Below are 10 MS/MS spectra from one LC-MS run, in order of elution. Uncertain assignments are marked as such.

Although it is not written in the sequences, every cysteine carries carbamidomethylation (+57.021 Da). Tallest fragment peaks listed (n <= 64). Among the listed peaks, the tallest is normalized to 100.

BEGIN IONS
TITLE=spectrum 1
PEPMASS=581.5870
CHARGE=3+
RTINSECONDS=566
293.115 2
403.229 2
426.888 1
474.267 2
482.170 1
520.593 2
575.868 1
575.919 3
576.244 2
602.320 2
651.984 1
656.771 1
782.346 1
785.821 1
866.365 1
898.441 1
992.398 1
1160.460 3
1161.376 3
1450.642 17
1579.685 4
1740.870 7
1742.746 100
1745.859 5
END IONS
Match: unidentified
Observed mass: 1741.739 Da

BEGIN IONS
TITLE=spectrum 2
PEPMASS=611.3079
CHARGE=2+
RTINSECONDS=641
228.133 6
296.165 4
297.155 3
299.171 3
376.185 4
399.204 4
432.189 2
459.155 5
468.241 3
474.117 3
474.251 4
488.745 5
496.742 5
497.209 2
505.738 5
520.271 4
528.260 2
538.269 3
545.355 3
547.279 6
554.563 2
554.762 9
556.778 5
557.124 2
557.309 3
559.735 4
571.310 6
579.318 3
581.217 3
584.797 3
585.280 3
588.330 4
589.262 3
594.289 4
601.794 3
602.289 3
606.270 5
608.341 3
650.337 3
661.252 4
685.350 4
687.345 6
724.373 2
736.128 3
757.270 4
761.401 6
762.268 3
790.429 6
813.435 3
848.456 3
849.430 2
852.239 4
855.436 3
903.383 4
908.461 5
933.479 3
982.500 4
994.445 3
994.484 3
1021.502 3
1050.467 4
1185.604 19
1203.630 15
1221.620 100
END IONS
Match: INM(ox)GTTIVNDK
How sure: 65%
Could also be: another sequence or form (35%)
Observed mass: 1220.601 Da
Ions assigned: b2 (228.133); y3 (376.185); b4 (432.189); y9-H2O++ (488.745); y10++ (554.762); y5-NH3 (571.310); y5 (588.330); y7 (790.429); y9 (994.484)

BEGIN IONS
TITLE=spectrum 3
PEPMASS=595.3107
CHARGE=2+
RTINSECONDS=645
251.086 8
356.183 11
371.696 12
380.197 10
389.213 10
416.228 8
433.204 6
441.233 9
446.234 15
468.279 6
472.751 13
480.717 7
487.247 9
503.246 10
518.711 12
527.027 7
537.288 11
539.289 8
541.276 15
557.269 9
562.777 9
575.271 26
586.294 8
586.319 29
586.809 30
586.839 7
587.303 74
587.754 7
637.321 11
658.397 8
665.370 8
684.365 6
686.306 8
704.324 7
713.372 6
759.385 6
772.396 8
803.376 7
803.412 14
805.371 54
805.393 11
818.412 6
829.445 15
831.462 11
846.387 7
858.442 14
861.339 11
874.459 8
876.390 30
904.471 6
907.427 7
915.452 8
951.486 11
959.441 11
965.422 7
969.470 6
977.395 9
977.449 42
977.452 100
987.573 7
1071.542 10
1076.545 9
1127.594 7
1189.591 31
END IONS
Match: none found
Observed mass: 1188.607 Da

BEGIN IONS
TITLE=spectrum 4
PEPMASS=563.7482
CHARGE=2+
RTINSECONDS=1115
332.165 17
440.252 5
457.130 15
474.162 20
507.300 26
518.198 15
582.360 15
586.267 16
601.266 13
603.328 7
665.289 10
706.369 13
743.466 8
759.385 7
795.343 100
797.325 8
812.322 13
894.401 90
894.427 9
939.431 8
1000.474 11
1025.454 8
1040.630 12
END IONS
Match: no peptide assigned
Observed mass: 1125.482 Da

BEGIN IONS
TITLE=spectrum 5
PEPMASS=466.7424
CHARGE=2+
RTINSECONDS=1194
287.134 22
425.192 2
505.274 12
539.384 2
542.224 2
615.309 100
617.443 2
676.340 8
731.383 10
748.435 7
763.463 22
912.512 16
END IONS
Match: AKGDKDIW
How sure: 45%
Could also be: another sequence or form (55%)
Observed mass: 931.470 Da
Ions assigned: b6 (615.309); y5 (676.340)

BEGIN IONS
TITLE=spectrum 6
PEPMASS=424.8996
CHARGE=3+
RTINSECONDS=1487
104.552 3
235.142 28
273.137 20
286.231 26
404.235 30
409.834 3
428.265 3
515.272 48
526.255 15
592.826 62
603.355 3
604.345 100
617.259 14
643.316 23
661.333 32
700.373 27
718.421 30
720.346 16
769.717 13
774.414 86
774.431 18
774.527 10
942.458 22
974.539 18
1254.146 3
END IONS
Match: no confident match
Observed mass: 1271.677 Da

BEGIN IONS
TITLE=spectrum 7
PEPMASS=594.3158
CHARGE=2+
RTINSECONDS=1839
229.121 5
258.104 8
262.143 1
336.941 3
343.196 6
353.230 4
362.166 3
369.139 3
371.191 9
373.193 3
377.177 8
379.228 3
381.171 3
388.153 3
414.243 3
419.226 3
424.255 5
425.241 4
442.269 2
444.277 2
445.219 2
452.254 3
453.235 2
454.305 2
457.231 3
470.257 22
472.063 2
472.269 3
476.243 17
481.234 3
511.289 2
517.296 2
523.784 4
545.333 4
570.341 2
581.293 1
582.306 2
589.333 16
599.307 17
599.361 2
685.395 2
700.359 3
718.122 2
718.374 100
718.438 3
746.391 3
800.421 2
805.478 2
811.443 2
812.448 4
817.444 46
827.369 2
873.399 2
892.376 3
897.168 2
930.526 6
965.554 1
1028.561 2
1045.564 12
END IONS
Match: none found
Observed mass: 1186.617 Da

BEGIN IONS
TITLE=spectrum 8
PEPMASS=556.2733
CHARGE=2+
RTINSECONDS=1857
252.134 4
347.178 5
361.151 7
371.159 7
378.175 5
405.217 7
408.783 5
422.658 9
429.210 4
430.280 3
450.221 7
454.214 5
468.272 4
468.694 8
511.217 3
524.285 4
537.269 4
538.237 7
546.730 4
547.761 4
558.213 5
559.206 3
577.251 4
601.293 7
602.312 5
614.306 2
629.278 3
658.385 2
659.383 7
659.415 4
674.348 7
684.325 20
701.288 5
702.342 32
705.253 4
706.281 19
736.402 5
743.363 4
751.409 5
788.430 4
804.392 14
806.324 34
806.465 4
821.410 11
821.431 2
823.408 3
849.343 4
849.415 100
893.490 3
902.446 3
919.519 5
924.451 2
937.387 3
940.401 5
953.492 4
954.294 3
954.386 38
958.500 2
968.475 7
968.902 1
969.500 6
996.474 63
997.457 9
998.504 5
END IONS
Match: RISEDTFFP
How sure: 55%
Could also be: another sequence or form (45%)
Observed mass: 1110.532 Da
Ions assigned: int(DTFF) (511.217); precursor-NH3++ (547.761); b5 (601.293); a6 (674.348); b6-H2O (684.325); b6 (702.342); a7 (821.410); b7 (849.415); b8 (996.474)

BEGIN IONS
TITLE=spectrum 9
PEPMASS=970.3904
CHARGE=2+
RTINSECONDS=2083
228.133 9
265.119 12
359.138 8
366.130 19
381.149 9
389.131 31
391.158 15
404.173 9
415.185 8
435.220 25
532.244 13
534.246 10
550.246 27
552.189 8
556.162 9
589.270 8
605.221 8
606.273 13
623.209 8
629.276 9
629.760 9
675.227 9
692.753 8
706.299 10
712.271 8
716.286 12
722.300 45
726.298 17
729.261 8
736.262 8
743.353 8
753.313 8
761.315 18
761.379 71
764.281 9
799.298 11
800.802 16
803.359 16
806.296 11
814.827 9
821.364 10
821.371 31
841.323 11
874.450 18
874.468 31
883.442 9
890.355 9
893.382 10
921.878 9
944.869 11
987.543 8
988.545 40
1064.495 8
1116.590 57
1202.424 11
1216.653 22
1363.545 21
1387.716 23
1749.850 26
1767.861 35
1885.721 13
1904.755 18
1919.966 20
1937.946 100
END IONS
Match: unknown
Observed mass: 1938.766 Da

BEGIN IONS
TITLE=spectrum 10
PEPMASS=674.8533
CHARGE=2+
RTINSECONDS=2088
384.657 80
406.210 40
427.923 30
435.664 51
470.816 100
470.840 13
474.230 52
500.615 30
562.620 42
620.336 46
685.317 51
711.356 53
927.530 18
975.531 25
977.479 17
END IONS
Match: EMLNQLLTMQK
How sure: 75%
Could also be: another sequence or form (25%)
Observed mass: 1347.692 Da
Ions assigned: y3 (406.210); y5 (620.336); b6-H2O (711.356); y8 (975.531)

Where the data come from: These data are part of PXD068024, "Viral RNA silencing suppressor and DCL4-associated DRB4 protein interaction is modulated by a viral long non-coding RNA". The sample is from Nicotiana benthamiana. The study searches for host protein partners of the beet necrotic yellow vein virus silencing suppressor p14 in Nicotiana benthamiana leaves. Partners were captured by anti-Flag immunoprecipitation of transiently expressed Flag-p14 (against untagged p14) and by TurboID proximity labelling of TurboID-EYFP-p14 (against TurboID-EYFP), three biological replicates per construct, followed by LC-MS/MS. Sample details: material: leaf; treatment: TurboID-EYFP-p14 (bait); extract: streptavidin enrichment of biotinylated proteins; dose: 200 µM biotin; time: 40 h post-infiltration plus 6 h biotin; method: timsTOF Pro 2, DDA. The proteins underwent trypsin digestion.